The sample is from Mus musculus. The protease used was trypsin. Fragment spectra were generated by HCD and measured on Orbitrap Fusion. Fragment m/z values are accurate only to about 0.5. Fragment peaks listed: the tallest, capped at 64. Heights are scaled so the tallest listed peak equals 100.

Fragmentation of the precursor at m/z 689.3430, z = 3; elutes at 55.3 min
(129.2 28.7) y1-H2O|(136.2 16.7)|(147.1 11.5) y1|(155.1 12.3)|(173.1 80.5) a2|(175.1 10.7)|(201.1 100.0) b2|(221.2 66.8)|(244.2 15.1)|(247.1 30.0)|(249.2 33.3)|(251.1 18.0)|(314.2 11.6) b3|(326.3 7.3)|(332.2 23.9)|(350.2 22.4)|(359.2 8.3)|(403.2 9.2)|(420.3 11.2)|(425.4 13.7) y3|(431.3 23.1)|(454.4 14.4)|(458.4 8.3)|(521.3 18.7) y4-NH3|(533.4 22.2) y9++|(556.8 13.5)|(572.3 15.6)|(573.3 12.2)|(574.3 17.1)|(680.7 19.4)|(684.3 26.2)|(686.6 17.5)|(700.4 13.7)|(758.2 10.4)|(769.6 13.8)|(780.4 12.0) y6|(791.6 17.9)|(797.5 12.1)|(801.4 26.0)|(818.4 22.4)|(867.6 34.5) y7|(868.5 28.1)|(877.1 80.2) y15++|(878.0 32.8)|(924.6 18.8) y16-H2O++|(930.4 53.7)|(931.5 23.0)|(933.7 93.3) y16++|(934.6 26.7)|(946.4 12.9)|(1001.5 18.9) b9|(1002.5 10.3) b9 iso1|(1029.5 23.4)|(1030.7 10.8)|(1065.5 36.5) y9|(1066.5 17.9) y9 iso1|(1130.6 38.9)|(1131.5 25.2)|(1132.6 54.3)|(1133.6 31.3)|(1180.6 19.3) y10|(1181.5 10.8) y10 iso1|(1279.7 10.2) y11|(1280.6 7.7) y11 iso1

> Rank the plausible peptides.
1) AELSEEKVDPTSQNLFMK - 99%

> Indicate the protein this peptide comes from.
SH3 and PX domain-containing protein 2B (Sh3pxd2b, A2AAY5), residues 617 to 634.